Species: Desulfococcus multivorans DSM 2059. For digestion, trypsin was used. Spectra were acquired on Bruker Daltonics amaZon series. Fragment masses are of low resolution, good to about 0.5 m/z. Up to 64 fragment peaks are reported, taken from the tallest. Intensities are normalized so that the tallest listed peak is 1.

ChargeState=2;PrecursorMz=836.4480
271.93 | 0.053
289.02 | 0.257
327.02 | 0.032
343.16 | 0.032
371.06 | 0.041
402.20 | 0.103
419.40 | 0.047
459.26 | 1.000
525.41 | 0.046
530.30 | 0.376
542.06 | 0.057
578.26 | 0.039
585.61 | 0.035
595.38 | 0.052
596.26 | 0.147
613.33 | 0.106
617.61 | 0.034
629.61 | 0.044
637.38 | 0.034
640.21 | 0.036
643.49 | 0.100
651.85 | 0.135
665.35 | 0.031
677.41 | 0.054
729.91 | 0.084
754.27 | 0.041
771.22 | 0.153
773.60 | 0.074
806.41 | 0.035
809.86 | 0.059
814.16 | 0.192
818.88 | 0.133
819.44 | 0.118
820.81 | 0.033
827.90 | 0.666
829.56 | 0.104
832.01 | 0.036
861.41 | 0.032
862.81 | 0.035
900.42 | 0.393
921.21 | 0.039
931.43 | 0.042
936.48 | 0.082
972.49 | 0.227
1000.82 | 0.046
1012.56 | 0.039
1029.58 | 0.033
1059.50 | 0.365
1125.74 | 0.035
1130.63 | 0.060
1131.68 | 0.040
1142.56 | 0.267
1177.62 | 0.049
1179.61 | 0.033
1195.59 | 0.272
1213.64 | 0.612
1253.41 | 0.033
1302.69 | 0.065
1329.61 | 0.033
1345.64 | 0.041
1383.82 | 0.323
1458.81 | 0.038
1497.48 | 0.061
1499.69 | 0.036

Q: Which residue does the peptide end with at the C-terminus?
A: That is arginine (R).

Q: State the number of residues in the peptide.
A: Peptide length = 16 residues.

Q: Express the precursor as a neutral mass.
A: Multiplying (m/z − 1.00728) by 2 gives a neutral mass of 1670.881 Da.

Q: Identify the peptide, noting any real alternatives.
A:
1) VNINTASAEELAGLNR, confident

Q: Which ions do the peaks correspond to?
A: 289.02 y2, 402.20 y3, 459.26 y4, 530.30 y5, 595.38 b6-H2O, 596.26 b6-NH3, 613.33 b6, 643.49 y6, 729.91 y14++, 771.22 b8, 827.90 prec-H2O++, 900.42 b9, 972.49 y9, 1012.56 b10-NH3, 1029.58 b10, 1059.50 y10, 1130.63 y11, 1131.68 y11 13C, 1142.56 b11, 1195.59 b12-H2O, 1213.64 b12, 1345.64 y13, 1383.82 b14, 1458.81 y14